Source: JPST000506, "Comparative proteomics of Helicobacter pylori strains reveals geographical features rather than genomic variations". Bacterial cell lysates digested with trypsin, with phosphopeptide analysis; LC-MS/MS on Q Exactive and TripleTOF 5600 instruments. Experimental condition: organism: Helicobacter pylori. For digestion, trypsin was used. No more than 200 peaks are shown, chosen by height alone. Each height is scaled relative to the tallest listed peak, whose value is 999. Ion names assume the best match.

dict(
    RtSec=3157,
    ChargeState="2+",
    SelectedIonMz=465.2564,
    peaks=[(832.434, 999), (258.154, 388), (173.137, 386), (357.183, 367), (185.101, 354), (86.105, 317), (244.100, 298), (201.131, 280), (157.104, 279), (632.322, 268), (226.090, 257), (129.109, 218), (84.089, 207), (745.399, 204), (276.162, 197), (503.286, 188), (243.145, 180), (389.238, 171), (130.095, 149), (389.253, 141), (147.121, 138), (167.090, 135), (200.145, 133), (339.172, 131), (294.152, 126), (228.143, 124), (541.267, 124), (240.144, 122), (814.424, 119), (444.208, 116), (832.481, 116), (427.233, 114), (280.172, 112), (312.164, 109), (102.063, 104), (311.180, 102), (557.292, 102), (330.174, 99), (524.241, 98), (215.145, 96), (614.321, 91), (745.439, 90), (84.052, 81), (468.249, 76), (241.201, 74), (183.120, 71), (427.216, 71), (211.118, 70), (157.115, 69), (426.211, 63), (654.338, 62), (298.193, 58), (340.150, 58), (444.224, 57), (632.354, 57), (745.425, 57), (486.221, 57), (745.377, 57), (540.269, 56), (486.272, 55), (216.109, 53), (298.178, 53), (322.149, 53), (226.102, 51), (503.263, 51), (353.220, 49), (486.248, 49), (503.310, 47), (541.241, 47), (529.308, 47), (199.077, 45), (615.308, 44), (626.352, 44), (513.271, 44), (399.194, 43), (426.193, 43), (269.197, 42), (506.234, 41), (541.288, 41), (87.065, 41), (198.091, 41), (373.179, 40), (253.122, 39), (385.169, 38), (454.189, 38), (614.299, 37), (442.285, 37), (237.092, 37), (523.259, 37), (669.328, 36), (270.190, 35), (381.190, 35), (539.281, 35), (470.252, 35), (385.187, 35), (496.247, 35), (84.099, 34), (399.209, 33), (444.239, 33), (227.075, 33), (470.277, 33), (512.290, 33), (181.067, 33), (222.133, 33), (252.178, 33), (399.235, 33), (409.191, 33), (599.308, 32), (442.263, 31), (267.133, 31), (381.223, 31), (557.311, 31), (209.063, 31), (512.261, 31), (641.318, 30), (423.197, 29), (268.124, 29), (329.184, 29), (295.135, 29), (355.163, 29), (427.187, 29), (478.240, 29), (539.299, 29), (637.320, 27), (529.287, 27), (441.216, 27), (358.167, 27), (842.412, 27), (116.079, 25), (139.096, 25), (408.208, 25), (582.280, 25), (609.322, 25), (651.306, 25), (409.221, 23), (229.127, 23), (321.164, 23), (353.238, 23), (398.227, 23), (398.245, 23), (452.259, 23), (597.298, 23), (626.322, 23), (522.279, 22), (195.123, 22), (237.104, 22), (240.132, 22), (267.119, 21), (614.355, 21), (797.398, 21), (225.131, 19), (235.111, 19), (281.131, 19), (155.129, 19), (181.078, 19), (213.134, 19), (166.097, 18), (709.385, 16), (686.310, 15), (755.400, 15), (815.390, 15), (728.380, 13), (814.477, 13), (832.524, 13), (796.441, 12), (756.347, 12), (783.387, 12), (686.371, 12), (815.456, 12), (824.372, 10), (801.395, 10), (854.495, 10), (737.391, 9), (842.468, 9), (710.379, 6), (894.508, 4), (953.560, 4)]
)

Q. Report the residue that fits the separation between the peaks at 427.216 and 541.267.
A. The spacing of 114.051 matches asparagine (N), whose residue mass is 114.043.

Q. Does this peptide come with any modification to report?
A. None to report.

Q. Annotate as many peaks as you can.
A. y3 +LEK (389.238), y4 +N (503.286), y5 +E (632.322), y6 +I (745.399), y7 +S (832.434), b3 +PSI (298.178), b4 +E (427.216), b5 +N (541.267), b6 +L (654.338), b7 +E (783.387), y4-NH3 (486.248), y5-H2O (614.321), y5-NH3 (615.308), y6-NH3 (728.380), y7-H2O (814.424), y7-NH3^2 (408.208), b5-H2O (523.259), b5-NH3 (524.241), b6-NH3 (637.320), a6 (626.352), int. SIEN (444.208), int. ENLE (486.221)

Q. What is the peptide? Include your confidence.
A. PSIENLEK [98%]

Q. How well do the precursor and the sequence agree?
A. The deviation from the calculated m/z of 465.2506 is +12.6 ppm.

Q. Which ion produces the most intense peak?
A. Peak at m/z 832.434, assigned y7: the last 7 residues (SIENLEK), charge 1+.

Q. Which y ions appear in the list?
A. y3, y4, y5, y6 and y7.